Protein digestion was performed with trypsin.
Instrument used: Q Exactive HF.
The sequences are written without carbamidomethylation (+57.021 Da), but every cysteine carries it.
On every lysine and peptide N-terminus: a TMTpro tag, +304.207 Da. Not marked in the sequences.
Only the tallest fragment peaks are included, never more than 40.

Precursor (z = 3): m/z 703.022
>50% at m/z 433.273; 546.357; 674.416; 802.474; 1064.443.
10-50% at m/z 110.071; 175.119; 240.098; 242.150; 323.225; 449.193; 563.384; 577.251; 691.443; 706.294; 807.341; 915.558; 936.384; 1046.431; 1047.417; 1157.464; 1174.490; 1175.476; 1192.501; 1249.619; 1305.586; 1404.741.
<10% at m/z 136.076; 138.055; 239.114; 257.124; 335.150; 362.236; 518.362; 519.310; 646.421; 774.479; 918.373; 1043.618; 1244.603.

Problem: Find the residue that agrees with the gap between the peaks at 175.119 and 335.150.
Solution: The separation is 160.031, consistent with cysteine (C) with carbamidomethylation at residue mass 160.031.

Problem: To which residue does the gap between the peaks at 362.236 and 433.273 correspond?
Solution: Peak-to-peak difference 71.037; matches alanine (A), residue mass 71.037.

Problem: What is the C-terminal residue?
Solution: That is arginine (R).

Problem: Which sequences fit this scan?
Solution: GALQQLQQETEQNCR
Match confidence: 99%

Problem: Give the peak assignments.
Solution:
mz,ion
175.119,y1
335.150,y2
449.193,y3
577.251,y4
706.294,y5
807.341,y6
936.384,y7
1064.443,y8
1192.501,y9
1305.586,y10
362.236,b1
433.273,b2
546.357,b3
674.416,b4
802.474,b5
915.558,b6
1043.618,b7
918.373,y7-H2O
1046.431,y8-H2O
1047.417,y8-NH3
1174.490,y9-H2O
1175.476,y9-NH3
518.362,a3
646.421,a4
774.479,a5
242.150,internal LQ
257.124,internal QQ